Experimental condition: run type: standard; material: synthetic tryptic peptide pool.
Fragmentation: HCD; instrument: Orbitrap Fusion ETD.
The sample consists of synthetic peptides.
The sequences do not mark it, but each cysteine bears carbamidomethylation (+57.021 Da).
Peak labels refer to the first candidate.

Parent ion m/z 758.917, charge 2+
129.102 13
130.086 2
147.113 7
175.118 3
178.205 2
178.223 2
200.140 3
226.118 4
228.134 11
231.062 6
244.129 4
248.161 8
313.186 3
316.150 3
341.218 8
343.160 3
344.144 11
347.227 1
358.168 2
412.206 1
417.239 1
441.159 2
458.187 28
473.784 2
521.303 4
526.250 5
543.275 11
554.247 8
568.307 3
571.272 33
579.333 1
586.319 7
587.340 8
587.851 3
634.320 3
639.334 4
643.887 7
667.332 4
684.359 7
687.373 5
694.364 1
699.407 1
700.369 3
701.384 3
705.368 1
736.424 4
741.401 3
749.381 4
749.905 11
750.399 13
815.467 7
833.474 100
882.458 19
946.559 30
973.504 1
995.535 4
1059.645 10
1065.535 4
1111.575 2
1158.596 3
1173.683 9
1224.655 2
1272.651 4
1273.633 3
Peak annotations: y1 = 147.113; y2 = 248.161; y3 = 347.227; y5 = 521.303; y7 = 736.424; y8 = 833.474; y8^2 = 417.239; y9 = 946.559; y9^2 = 473.784; y10 = 1059.645; y11 = 1173.683; y11^2 = 587.340; y12^2 = 643.887; b2 = 231.062; b3 = 344.144; b4 = 458.187; b5 = 571.272; b6 = 684.359; y1-H2O = 129.102; y1-NH3 = 130.086; y8-H2O = 815.467; b4-NH3 = 441.159; b5-NH3 = 554.247; b6-NH3 = 667.332; a3 = 316.150; a5 = 543.275; precursor-H2O^2 = 749.905; precursor-NH3^2 = 750.399; internal IN-CO = 200.140; internal IN = 228.134; internal PSK = 313.186; internal INL = 341.218; internal DIN = 343.160; internal PSKSSV = 586.319; y11^2+i = 587.851
Possible sequences:
1. DDINLLPSKSSVTK (prob. 0.99)
Modifications: none
Theoretical neutral mass: 1515.8144 Da
Explained intensity: 80%
Cleavages seen: 10 of 13
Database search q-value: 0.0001
Precursor neutral mass: 1515.819 Da
Order not shown by the fragments: S8-K9